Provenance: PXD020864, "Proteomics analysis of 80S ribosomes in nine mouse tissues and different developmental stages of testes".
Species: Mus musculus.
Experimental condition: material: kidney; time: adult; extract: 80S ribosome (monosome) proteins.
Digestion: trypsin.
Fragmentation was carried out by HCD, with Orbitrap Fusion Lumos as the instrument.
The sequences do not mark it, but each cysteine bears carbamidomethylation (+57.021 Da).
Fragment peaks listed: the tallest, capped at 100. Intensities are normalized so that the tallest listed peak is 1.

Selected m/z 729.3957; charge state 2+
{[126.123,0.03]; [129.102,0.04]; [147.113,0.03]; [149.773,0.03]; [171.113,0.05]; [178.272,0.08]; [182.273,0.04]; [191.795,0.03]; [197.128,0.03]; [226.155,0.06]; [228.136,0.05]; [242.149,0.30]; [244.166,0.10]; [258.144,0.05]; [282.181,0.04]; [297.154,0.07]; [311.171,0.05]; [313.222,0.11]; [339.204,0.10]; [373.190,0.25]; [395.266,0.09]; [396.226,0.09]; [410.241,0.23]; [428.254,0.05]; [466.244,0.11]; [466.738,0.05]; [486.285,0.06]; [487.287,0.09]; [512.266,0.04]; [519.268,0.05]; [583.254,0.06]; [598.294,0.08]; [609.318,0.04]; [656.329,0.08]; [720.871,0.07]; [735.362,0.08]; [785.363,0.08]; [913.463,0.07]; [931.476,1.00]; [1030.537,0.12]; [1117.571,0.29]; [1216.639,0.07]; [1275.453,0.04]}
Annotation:
y1	147.113
y5	598.294
y6	735.362
y8	931.476
y8^2	466.244
y9	1030.537
y10	1117.571
y11	1216.639
b2	171.113
b3	242.149
b5	428.254
y1-H2O	129.102
y2-H2O	258.144
y8-H2O	913.463
b5-H2O	410.241
prec-NH3^2	720.871
int(VP)	197.128
int(GAV)	228.136
int(PVHNA)	519.268
int(PVHNAH)	656.329
Best match: IGAVSVPVHNAHEK [99%]
Elemental formula: C64H104N20O19 | Monoisotopic mass: 1456.7787 Da | Mass error: -1.2 ppm | Matched intensity: 64% | Bonds covered: 8 of 13 | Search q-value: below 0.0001 | Protein match: von Willebrand factor A domain-containing protein 8 (Vwa8, Q8CC88) | Observed mass: 1456.777 Da | Order not shown by the fragments: I1-G2, P7-V8, N10-E13